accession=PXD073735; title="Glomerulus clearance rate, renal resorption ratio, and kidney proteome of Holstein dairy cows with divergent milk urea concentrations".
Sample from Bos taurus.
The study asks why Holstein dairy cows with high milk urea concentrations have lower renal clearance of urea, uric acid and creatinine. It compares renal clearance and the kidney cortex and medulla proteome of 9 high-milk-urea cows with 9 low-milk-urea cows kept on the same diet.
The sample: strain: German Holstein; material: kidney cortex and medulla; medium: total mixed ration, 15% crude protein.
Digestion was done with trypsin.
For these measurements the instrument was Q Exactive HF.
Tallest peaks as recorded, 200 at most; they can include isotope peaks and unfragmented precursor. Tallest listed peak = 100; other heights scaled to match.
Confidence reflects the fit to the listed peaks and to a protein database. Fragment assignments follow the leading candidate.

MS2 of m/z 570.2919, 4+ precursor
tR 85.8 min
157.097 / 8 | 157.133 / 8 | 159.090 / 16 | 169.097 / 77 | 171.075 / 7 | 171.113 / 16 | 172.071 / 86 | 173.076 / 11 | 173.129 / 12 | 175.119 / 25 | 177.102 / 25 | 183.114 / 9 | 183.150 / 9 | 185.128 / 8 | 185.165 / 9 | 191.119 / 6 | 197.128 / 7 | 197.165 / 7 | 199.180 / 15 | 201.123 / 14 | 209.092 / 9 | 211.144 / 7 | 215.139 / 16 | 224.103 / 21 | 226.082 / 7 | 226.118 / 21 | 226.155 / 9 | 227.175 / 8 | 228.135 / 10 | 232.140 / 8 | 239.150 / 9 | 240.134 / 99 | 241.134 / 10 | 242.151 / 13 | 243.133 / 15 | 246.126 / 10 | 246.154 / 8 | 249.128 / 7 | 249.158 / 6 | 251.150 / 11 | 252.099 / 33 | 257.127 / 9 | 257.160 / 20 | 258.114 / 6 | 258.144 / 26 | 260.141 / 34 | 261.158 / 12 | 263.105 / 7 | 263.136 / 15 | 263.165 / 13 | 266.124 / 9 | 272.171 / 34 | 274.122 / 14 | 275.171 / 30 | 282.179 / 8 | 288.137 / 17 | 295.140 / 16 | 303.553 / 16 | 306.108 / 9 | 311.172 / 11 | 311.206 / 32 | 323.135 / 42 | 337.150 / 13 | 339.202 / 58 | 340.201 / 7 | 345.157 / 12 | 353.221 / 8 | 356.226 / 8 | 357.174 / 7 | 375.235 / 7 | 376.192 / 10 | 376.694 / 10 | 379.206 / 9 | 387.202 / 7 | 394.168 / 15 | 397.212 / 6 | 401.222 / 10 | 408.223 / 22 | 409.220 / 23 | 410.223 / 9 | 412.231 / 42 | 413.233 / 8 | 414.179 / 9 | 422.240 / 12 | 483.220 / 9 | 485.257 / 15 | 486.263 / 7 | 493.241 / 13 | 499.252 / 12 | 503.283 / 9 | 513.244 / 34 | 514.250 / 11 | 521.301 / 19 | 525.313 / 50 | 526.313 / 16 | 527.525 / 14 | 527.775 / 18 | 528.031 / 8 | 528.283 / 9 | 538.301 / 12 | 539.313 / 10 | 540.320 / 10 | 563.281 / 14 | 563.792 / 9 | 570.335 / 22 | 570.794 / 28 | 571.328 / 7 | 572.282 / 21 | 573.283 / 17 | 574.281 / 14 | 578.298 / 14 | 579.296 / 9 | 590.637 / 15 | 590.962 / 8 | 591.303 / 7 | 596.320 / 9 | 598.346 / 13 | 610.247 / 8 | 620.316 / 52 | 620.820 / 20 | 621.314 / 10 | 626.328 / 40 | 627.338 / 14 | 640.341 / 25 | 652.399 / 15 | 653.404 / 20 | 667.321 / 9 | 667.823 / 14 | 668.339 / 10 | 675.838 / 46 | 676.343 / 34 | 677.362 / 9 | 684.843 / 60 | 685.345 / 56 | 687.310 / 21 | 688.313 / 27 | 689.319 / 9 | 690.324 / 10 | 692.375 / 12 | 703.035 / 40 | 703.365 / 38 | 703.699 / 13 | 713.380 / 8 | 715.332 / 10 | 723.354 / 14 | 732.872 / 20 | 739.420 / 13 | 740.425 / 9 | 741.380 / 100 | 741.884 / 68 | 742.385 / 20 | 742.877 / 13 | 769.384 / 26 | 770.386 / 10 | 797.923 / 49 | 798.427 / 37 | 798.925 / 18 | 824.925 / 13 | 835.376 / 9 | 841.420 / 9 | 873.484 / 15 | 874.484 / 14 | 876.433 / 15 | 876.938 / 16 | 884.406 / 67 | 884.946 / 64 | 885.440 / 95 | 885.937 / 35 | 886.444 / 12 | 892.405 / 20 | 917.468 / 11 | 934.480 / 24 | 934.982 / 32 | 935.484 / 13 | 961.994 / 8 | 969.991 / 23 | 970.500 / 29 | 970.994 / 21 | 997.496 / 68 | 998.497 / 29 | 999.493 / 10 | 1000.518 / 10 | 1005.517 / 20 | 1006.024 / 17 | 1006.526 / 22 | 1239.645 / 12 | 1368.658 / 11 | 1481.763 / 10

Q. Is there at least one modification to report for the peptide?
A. Yes, propionamide on C7.

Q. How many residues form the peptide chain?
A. A total of 20 residues.

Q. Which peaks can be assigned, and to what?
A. 741.380 = y12^2+, 240.134 = int PAA, 172.071 = b2, 169.097 = int PA, 997.496 = y8, 741.884 = y12^2+ iso1, 884.406 = y7, 884.946 = y14^2+, 684.843 = y11^2+, 339.202 = int PAAV, 685.345 = y11^2+ iso1, 620.316 = y10^2+, 525.313 = y4, 797.923 = y13^2+, 675.838 = y11-H2O^2+, 412.231 = y3, 323.135 = b4-NH3, 626.328 = int PAAVC(+71.04)L, 703.035 = y18^3+, 703.365 = y18^3+ iso1, 798.427 = y13^2+ iso1, 676.343 = y11-H2O^2+ iso1, 260.141 = int C(+71.04)L-CO, 252.099 = b3-NH3, 934.982 = y15^2+ iso1, 275.171 = y2, 970.500 = y16^2+ iso1, 998.497 = y8 iso1, 769.384 = y6, 258.144 = y2-NH3, 640.341 = y5, 934.480 = y15^2+, 969.991 = y16^2+, 1006.526 = y17^2+ iso2, 970.994 = y16^2+ iso2, 1005.517 = y17^2+, 732.872 = y12-NH3^2+, 620.820 = y10^2+ iso1, 257.160 = y2-H2O, 742.385 = y12^2+ iso2, 798.925 = y13^2+ iso2, 527.775 = y18^4+ iso1, 1006.024 = y17^2+ iso1, 288.137 = int C(+71.04)L, 526.313 = y4 iso1, 876.938 = y14-NH3^2+ iso1, 171.113 = int AV, 215.139 = int LE-CO, 394.168 = b5-NH3, 243.133 = int LE, 199.180 = int LL-CO, 876.433 = y14-NH3^2+, 274.122 = int VC(+71.04), 527.525 = y18^4+, 263.165 = y4^2+, 703.699 = y18^3+ iso2, 493.241 = b6-NH3, 935.484 = y15^2+ iso2, 242.151 = int AAV, 345.157 = int AVC(+71.04), 1239.645 = y10, 499.252 = y8^2+, 173.076 = b2 iso1, 251.150 = int LH, 1368.658 = y11, 1481.763 = y12, 376.192 = y6-H2O^2+, 401.222 = int C(+71.04)LL, 246.126 = int VC(+71.04)-CO, 770.386 = y6 iso1, 999.493 = y8 iso2, 376.694 = y6-H2O^2+ iso1, 241.134 = int PAA iso1, 528.283 = y18^4+ iso3, 379.206 = int LHQ, 266.124 = int HQ, 528.031 = y18^4+ iso2, 413.233 = y3 iso1, 356.226 = int NKL, 227.175 = int LL, 357.174 = int LEN, 387.202 = int VC(+71.04)L

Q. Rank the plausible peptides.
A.
1. GNPAAVC(+71.04)LLENKLDEDLHQK, 99%